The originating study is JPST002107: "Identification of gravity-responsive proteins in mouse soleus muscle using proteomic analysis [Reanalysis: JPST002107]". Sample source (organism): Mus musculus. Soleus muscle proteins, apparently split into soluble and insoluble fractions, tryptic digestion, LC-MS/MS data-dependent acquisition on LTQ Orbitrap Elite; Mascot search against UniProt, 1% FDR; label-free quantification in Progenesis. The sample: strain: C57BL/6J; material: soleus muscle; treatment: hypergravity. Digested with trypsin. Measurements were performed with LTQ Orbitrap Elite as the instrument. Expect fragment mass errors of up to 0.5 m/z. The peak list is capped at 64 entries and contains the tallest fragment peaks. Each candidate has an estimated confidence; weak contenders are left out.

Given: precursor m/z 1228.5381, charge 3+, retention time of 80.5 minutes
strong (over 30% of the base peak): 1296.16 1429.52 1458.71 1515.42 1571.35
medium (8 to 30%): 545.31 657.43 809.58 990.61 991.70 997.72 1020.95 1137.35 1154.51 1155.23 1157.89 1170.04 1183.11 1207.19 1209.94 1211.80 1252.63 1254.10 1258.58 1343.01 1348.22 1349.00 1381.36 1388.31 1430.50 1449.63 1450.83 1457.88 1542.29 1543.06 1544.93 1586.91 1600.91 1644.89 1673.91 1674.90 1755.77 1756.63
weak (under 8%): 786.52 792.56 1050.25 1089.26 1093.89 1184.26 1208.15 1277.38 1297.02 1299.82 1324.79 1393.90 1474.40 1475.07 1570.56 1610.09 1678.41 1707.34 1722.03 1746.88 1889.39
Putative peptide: not identified
Precursor neutral mass: 3682.592 Da